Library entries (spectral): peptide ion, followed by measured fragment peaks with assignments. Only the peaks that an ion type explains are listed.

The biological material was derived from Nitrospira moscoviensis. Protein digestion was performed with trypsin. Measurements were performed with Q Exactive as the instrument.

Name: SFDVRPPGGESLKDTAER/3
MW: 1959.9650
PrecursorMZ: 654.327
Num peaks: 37
158.0912 4 y(1)-NH3
175.1182 32 y(1)
207.1119 100 a(2)
235.1063 14 b(2)
256.1756 6 VR internal
350.1331 16 b(3)
351.6716 7 y(6)-NH3^2+
360.1858 11 y(6)^2+
371.2010 7 DVR internal
375.1986 4 y(3)
460.2450 7 y(8)^2+
476.2440 40 y(4)
537.9516 16 y(15)^3+
591.2704 54 y(5)
605.3026 13 b(5)
630.3132 6 y(12)^2+
648.3217 5 p-H2O^3+
678.8382 15 y(13)^2+
702.3308 6 y(6)-NH3
719.3641 34 y(6)
748.3784 5 y(14)-NH3^2+
756.8889 9 y(14)^2+
797.9110 5 y(15)-NH3^2+
806.4216 24 y(15)^2+
832.4471 7 y(7)
855.4250 11 y(16)-NH3^2+
863.9348 45 y(16)^2+
913.4510 3 b(9)
919.4835 8 y(8)
1042.4971 10 b(10)
1048.5276 4 y(9)
1101.5308 5 a(11)
1111.5106 5 b(11)-H2O
1129.5240 9 b(11)
1214.6071 10 a(12)
1242.6017 7 b(12)
1356.6766 6 y(13)
Estimated confidence: almost certain

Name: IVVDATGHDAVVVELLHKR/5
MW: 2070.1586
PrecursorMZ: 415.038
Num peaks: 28
171.1481 41 VV-CO internal
175.1182 55 y(1)
185.1639 100 a(2)
187.0696 10 DA internal
199.1432 21 VV internal
201.1219 29 VE-CO internal
213.1586 76 b(2)
215.1020 8 VD internal
215.1374 18 EL-CO internal
220.6388 32 y(3)^2+
229.1169 46 VE internal
243.1340 10 EL internal
266.1622 10 HK internal
277.1786 11 y(4)^2+
286.1850 11 y(2)-NH3
303.2117 28 y(2)
333.7232 33 y(5)^2+
389.2386 30 y(6)-H2O^2+
398.2454 21 y(6)^2+
423.2447 8 y(3)-NH3
440.2714 56 y(3)
447.7774 66 y(7)^2+
497.3128 15 y(8)^2+
553.3541 60 y(4)
666.4406 56 y(5)
795.4819 50 y(6)
894.5541 11 y(7)
979.4827 16 b(10)
Estimated confidence: almost certain

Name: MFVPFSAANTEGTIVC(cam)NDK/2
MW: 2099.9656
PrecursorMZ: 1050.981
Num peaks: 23
147.1120 13 y(1)
217.1327 51 PF-CO internal
245.1269 31 PF internal
251.1198 100 a(2)
279.1143 95 b(2)
314.1474 17 PFS-H2O internal
332.1592 32 PFS internal
376.1765 13 y(3)
378.1821 10 b(3)
403.1966 14 PFSA internal
474.2365 12 TIVC(cam) internal
519.1877 11 y(4)-NH3
536.2091 59 y(4)
635.2812 35 y(5)
906.4356 26 y(8)
1035.4879 15 y(9)
1136.5209 18 y(10)
1233.5342 10 y(11)-NH3
1250.5543 20 y(11)
1321.5902 16 y(12)
1392.6285 11 y(13)
1479.6709 21 y(14)
1723.7629 16 y(16)
Estimated confidence: almost certain

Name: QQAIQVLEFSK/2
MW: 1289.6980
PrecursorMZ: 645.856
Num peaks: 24
101.0710 97 a(1)
102.0550 46 E immonium
120.0802 41 F immonium
129.1017 92 y(1)-H2O
130.0858 25 y(1)-NH3
147.1122 50 y(1)
234.1441 63 y(2)
239.1119 41 b(2)-H2O
240.0966 100 b(2)-NH3
257.1235 24 b(2)
300.1695 22 a(3)
310.1494 28 b(3)-H2O
311.1333 95 b(3)-NH3
313.1853 19 QAI internal
381.2112 48 y(3)
492.2421 20 y(4)-H2O
510.2511 32 y(4)
551.2869 22 b(5)-H2O
623.3387 43 y(5)
636.8471 26 p-H2O^2+
722.4059 36 y(6)
833.4373 31 y(7)-NH3
850.4647 29 y(7)
892.4789 26 b(8)-H2O
Estimated confidence: almost certain

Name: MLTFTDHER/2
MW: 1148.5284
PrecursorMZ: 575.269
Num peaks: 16
84.0447 8 E-H2O immonium
86.0967 47 L/I immonium
104.0527 46 M immonium
110.0710 32 H immonium
120.0807 14 F immonium
157.1084 5 y(1)-H2O
175.1185 28 y(1)
217.1358 100 a(2)
245.1312 22 b(2)
328.1666 7 b(3)-H2O
346.1765 6 b(3)
441.2179 49 y(3)
556.2414 8 y(4)
657.2868 28 y(5)
804.3544 18 y(6)
905.4012 46 y(7)
Estimated confidence: almost certain